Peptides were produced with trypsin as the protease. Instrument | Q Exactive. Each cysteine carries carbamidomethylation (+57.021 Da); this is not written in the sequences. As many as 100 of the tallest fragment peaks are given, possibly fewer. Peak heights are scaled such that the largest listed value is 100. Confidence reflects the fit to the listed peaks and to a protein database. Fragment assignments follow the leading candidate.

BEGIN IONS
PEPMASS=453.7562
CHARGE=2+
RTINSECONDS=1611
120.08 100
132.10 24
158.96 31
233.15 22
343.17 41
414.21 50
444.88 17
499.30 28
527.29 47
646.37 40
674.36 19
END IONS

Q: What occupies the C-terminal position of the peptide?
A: L/I = leucine or isoleucine.

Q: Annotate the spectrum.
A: 120.08: imm F; 132.10: y1; 233.15: y2; 343.17: b3; 414.21: b4; 499.30: a5; 527.29: b5; 646.37: a6; 674.36: b6

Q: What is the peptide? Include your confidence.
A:
* RADAIFTL - 0.99

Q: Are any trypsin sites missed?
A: The chain stayed uncut after R1, which makes 1.